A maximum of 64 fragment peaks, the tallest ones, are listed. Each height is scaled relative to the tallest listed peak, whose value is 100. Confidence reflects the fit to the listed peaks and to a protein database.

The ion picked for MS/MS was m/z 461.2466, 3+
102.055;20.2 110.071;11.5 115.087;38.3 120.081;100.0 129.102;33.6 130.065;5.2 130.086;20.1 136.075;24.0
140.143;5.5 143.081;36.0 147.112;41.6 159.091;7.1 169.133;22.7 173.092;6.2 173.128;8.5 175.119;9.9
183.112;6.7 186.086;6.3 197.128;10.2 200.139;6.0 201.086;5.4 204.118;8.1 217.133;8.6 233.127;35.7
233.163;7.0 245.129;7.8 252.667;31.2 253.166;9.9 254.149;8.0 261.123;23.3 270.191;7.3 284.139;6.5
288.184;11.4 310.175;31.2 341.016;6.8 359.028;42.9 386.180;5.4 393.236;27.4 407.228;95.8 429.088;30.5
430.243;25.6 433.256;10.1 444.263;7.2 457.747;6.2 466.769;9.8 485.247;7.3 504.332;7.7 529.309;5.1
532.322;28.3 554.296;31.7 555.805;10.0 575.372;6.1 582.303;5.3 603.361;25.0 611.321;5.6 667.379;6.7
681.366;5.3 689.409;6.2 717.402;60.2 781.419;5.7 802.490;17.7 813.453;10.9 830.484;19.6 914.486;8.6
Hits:
- AAEPVTFHVPWK, very high
Precursor mass error: -0.8 ppm; Explained intensity: 42%; Bond coverage: 7 of 11; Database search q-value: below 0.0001; From protein: Uncharacterized protein C9orf40 (C9orf40, Q8IXQ3); Residues: 6-17; Taxon: Homo sapiens; Measured neutral mass: 1380.718 Da
Peak labels: 147.112 y1, 430.243 y3, 529.309 y4, 407.228 y6²⁺, 914.486 y7, 457.747 y7²⁺, 555.805 y9²⁺, 143.081 b2, 129.102 y1-H2O, 130.086 y1-NH3, 611.321 y10-H2O²⁺, 115.087 a2, 386.180 TFH internal, 485.247 VTFH internal, 582.303 PVTFH internal, 681.366 PVTFHV internal, 102.055 imm(E), 110.071 imm(H), 120.081 imm(F), 159.091 imm(W)
Probably mixed in: LRYVANLFPYK (3+, m/z 461.93): 270.191 b2, 310.175 y2, 433.256 b3, 532.322 b4, 554.296 y4, 603.361 b5, 667.379 y5, 717.402 b6, 781.419 y6, 830.484 b7

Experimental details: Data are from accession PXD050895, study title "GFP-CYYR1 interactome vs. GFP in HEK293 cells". The sample was prepared from Homo sapiens. GFP-Trap pull-down from transfected HEK293 lysates, on-bead trypsin/LysC digestion, C18 StageTip desalting; nanoLC (50 cm C18, 91 min gradient) on Q Exactive HF-X, data-dependent top-20 HCD, label-free quantification. Conditions of this sample: strain: HEK293; material: cell lysate; extract: GFP-Trap affinity pull-down. For digestion, trypsin was used. Acquisition: HCD on Q Exactive HF-X.